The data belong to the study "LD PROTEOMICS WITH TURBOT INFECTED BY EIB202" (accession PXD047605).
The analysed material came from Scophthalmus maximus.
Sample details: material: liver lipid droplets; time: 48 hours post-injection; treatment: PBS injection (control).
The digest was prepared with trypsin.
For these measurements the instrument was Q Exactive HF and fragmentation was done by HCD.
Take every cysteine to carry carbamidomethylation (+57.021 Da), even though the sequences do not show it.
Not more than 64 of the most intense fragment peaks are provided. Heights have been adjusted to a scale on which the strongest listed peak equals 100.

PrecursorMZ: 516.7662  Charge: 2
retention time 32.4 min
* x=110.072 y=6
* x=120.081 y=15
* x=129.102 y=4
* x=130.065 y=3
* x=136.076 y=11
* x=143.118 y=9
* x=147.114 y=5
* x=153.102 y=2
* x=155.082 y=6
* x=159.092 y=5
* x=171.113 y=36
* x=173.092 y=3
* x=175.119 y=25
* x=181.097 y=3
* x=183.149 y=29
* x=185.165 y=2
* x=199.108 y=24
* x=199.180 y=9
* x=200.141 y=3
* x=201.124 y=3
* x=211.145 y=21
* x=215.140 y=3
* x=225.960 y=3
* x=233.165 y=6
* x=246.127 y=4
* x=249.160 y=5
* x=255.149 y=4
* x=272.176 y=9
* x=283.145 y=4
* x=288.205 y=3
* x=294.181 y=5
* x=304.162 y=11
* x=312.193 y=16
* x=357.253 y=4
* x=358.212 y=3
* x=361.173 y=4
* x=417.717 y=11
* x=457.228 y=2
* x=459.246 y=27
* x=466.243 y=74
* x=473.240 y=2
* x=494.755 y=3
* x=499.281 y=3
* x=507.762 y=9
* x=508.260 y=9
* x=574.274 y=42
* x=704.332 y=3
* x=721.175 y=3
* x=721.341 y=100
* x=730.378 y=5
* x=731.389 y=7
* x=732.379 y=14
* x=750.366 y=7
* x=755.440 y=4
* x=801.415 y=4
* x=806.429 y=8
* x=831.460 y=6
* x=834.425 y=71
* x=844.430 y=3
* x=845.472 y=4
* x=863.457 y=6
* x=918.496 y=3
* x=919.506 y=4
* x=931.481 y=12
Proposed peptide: TPLFDFHR [99%]
Modified residues: none
Formula: C49H69N13O12
Backbone bonds with an ion: 6 of 7
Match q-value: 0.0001
Observed mass: 1031.518 Da
Interpreted peaks: 175.119 = y1, 459.246 = y3, 574.274 = y4, 361.173 = y5++, 834.425 = y6, 417.717 = y6++, 931.481 = y7, 466.243 = y7++, 199.108 = b2, 312.193 = b3, 181.097 = b2-H2O, 294.181 = b3-H2O, 171.113 = a2, 507.762 = p-H2O++, 183.149 = int PL-CO, 211.145 = int PL, 358.212 = int PLF, 473.240 = int PLFD, 110.072 = immonium H, 120.081 = immonium F, 508.260 = p-H2O++ M+1